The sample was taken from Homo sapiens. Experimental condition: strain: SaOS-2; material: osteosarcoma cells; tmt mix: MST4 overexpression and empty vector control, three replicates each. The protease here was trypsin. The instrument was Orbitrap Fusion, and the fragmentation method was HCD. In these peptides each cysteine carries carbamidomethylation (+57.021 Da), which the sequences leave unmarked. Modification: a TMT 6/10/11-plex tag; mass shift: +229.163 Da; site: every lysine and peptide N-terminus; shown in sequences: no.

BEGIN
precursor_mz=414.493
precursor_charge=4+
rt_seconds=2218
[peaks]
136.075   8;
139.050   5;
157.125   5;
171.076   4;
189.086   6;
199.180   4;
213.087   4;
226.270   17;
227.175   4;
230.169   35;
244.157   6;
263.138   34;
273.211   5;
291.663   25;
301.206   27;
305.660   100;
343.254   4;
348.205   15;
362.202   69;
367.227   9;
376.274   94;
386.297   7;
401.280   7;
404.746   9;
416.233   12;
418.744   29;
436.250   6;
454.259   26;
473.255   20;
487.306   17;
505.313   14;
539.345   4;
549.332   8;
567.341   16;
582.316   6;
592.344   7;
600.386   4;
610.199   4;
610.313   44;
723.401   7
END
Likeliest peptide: AN[+0.9840]GHLLLNSEK
ID confidence: very high
Modified residues: deamidation on N2
Formula: C67[13C]8H125N17[15N]2O22
Monoisotopic mass: 1653.9456 Da
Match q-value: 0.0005
Protein match: Leucine--tRNA ligase, cytoplasmic (LARS1, Q9P2J5)
Location: 706-716
Species: Homo sapiens
Labelled peaks: 305.660 -> b4²⁺, 376.274 -> y1, 362.202 -> b5²⁺, 610.313 -> b4, 230.169 -> cleaved tag, 418.744 -> b6²⁺, 301.206 -> b1, 473.255 -> b3, 487.306 -> y2-H2O, 505.313 -> y2, 416.233 -> b2, 723.401 -> b5, 592.344 -> y3, 244.157 -> y2-H2O²⁺, 582.316 -> a4, 273.211 -> a1, 199.180 -> int LL-CO, 227.175 -> int LL